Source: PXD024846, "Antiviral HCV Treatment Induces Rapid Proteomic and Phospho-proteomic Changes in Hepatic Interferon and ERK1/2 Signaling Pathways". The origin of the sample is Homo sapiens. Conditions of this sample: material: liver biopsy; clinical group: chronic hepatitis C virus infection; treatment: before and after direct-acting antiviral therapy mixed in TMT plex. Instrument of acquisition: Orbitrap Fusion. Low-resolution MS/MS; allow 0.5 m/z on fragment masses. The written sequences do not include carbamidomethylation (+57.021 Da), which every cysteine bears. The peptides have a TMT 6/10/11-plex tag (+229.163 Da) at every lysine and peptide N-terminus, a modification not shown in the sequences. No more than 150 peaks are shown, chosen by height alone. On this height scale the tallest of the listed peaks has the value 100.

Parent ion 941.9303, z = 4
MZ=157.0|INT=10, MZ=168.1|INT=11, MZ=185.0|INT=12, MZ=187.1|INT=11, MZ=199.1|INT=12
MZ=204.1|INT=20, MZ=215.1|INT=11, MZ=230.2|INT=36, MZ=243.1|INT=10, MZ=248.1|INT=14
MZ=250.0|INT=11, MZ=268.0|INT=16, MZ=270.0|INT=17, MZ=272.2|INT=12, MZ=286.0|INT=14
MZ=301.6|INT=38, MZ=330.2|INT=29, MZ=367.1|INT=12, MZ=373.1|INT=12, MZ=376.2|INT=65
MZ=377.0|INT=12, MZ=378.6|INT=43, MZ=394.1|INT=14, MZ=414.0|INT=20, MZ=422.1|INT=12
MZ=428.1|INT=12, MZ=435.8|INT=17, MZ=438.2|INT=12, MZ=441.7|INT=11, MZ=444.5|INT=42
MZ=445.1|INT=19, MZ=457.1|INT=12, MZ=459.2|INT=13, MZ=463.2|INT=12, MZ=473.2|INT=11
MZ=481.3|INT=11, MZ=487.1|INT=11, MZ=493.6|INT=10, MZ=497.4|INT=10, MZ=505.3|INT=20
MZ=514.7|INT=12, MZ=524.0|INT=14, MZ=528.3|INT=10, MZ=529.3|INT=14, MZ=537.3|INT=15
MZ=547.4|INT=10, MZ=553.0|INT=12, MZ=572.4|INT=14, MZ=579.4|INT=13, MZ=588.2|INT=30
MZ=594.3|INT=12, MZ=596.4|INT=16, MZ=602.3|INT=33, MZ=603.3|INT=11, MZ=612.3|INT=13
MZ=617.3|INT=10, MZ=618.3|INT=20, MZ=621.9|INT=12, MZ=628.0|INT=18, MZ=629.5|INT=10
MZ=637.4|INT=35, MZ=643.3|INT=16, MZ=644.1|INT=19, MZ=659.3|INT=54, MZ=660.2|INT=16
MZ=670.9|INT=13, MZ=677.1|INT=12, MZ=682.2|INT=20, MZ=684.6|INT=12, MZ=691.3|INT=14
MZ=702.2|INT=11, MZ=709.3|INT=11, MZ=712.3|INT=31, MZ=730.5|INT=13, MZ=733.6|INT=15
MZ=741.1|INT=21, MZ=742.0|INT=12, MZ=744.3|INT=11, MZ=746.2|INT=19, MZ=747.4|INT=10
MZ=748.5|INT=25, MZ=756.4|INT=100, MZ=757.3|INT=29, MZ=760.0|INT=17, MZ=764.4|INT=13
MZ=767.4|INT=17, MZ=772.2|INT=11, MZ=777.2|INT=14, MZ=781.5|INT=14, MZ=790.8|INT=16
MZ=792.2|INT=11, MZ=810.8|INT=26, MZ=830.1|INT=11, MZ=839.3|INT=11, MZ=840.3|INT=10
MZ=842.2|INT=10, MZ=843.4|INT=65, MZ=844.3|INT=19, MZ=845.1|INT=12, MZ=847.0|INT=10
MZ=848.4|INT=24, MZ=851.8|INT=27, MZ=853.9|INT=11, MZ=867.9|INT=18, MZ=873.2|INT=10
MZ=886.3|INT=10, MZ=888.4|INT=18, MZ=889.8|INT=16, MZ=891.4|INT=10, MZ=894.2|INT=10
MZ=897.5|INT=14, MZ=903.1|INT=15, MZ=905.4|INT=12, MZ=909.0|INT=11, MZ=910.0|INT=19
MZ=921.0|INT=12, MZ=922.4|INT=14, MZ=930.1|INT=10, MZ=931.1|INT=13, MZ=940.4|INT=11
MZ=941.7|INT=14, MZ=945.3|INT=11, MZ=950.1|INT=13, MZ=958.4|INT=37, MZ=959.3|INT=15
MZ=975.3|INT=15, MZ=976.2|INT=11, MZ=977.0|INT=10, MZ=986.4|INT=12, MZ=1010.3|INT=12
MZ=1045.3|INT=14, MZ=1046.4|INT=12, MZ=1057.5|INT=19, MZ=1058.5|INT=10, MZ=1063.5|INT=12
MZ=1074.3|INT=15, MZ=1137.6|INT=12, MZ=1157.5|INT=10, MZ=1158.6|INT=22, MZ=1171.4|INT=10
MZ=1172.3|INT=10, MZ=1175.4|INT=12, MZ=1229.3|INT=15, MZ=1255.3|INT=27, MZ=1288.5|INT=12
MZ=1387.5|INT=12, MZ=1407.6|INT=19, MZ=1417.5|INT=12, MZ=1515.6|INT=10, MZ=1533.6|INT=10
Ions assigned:
m/z 376.2: y1 +K
m/z 505.3: y2 +E
m/z 602.3: y3 +P
m/z 301.6: y3(2+)
m/z 659.3: y4 +G
m/z 756.4: y5 +P
m/z 378.6: y5(2+)
m/z 843.4: y6 +S
m/z 958.4: y7 +D
m/z 1158.6: y9 +SL
m/z 1533.6: y12 +PDY
m/z 910.0: y15(2+) +PTS
m/z 839.3: b5
m/z 986.4: b6 +M[+15.9949]
m/z 1172.3: b8 +AD
m/z 637.4: b9(2+) +T
m/z 1515.6: b11 +LE
m/z 612.3: b4-H3PO4
m/z 888.4: b6-H3PO4
m/z 1175.4: b9-H3PO4
m/z 377.0: y1+i
m/z 603.3: y3+i
m/z 660.2: y4+i
m/z 757.3: y5+i
m/z 844.3: y6+i
m/z 959.3: y7+i
Call: ALS[+79.9663]EEM[+15.9949]ADTLEEGSASPTSPDYSLDSPGPEK (99%)
Calculated monoisotopic mass: 3763.6953 Da
Share of listed intensity explained: 29%
Backbone bonds with an ion: 15 of 30
Organism: Homo sapiens
Measured neutral mass: 3763.692 Da